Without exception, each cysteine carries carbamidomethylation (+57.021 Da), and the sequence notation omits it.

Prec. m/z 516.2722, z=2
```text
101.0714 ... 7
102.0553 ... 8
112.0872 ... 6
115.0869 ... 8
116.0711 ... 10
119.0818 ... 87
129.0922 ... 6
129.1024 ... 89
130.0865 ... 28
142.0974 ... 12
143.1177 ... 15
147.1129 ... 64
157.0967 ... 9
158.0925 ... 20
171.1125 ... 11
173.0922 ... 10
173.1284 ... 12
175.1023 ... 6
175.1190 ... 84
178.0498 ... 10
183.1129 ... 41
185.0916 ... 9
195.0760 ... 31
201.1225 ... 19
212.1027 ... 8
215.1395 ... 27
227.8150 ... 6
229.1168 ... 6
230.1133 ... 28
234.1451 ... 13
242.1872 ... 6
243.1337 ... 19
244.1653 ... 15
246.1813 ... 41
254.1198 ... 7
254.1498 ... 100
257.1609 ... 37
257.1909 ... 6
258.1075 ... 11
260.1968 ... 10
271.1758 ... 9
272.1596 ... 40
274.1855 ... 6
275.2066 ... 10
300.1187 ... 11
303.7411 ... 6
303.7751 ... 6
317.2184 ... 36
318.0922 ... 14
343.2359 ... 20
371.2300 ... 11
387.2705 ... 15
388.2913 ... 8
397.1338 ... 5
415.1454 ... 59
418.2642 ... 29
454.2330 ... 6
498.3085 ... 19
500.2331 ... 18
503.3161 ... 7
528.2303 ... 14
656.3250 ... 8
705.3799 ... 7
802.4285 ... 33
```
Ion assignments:
y1	147.1129
y2	275.2066
y3	388.2913
y4	503.3161
y6	705.3799
y7	802.4285
b2	230.1133
y1-H2O	129.1024
y1-NH3	130.0865
b2-H2O	212.1027
Imm-Q	101.0714
Possible identities:
- TQPSDDLKK, 90%
Modified residues: none | Formula: C43H74N12O17 | Theoretical neutral mass: 1030.5295 Da | Bonds covered: 6 of 8 | Measured neutral mass: 1030.530 Da | Residues whose order the peaks leave open: T1-Q2, S4-D5

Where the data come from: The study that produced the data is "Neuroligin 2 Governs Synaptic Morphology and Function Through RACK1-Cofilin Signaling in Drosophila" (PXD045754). The biological source of the sample is Drosophila melanogaster. Recorded for this sample: extract: affinity pull-down. The sample was digested using trypsin. The measurements used Q Exactive as the mass spectrometer and HCD for fragmentation.